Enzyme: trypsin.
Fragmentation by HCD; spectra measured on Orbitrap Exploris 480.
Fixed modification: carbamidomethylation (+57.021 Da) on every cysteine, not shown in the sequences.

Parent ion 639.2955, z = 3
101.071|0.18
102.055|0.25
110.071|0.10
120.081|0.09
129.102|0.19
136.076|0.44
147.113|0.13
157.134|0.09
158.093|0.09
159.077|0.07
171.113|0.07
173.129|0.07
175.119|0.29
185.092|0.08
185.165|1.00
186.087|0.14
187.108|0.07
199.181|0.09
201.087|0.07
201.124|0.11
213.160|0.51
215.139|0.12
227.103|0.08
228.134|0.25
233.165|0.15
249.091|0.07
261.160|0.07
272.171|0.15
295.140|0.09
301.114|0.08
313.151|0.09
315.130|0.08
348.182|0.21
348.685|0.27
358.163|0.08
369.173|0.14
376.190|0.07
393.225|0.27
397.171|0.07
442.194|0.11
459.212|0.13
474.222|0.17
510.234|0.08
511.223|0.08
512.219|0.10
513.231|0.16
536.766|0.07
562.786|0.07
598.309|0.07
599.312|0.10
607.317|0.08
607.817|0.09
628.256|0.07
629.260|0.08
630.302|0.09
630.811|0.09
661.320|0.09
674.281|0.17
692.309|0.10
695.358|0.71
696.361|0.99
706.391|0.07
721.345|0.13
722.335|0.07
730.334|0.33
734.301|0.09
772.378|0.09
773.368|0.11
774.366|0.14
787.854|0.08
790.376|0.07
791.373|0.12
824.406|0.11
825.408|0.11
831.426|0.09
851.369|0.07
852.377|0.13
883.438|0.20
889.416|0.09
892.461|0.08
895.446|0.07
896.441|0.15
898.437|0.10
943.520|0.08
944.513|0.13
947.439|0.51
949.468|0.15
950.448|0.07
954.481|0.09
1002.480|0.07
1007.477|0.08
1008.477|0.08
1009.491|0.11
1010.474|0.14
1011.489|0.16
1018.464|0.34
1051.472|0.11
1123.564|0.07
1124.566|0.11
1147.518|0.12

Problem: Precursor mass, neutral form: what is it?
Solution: 1914.865 Da, obtained as 3 × (m/z − 1.00728).

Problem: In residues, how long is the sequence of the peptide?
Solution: Length: 16 residues.

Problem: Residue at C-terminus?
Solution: R, that is, arginine.

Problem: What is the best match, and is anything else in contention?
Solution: VLEDPSQEAPEYVHM[Oxidation]R
Posterior probability: 90%

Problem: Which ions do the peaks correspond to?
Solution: 175.119 [y1], 459.212 [y3], 721.345 [y5], 947.439 [y7], 474.222 [y7(2+)], 1147.518 [y9], 730.334 [y12(2+)], 787.854 [y13(2+)], 852.377 [y14(2+)], 213.160 [b2], 158.093 [y1-NH3], 883.438 [y7-CH4SO], 954.481 [y8-CH4SO], 185.165 [a2], 295.140 [internal PSQ-H2O], 313.151 [internal PSQ], 358.163 [internal LED], 442.194 [internal PSQE], 513.231 [internal PSQEA], 101.071 [immonium Q], 102.055 [immonium E], 110.071 [immonium H], 136.076 [immonium Y]
Likely interfering peptide: QGDINYVLNAEPGSHAAR/3 at m/z 637.99, with 186.087 [b2], 301.114 [b3], 598.309 [y6], 695.358 [y7], 790.376 [b7]